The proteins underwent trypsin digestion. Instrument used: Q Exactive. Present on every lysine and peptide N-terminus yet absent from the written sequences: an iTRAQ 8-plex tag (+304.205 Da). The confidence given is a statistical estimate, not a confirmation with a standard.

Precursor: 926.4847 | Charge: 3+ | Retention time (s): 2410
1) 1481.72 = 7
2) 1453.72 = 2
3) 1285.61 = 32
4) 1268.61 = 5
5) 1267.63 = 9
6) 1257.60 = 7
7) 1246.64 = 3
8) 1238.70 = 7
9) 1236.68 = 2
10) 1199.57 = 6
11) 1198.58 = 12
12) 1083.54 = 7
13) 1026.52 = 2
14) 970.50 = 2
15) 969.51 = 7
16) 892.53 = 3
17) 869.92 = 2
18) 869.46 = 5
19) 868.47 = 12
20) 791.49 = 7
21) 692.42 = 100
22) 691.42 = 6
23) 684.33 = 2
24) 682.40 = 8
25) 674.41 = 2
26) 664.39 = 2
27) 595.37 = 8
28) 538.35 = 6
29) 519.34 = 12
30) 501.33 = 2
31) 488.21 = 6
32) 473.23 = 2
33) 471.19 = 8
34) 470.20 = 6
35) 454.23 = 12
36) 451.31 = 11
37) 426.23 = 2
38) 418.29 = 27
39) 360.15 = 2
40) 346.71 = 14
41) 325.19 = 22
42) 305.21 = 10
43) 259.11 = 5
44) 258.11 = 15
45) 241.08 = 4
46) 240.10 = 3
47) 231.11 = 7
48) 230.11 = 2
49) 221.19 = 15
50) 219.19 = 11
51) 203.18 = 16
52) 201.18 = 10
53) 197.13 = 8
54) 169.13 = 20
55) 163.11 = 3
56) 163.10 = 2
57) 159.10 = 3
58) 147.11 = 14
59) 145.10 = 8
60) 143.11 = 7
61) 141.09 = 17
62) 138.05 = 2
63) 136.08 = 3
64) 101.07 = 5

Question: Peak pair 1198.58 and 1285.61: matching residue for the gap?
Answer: Taking the difference yields 87.03, in agreement with serine (S), residue mass 87.03.

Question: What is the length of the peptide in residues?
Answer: A total of 21 residues.

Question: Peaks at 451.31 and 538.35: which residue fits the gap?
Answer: A difference of 87.04 is observed; it matches serine (S), residue mass 87.03.

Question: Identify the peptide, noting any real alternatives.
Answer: ITYGETGGN[Deamidated]SPVQEFTVPGSK
Probability correct: 99%

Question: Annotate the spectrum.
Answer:
  451.31 y1+
  538.35 y2+
  595.37 y3+
  692.42 y4+
  346.71 y4++
  791.49 y5+
  892.53 y6+
  418.29 b1+
  519.34 b2+
  682.40 b3+
  868.47 b5+
  969.51 b6+
  1026.52 b7+
  1198.58 b9+
  1285.61 b10+
  1481.72 b12+
  674.41 y4-H2O+
  501.33 b2-H2O+
  664.39 b3-H2O+
  169.13 int PV-CO
  197.13 int PV
  258.11 int QE
  325.19 int PVQ
  454.23 int PVQE
  101.07 Q immonium
  136.08 Y immonium
  305.21 cleaved tag

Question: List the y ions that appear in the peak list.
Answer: y1, y2, y3, y4, y5 and y6.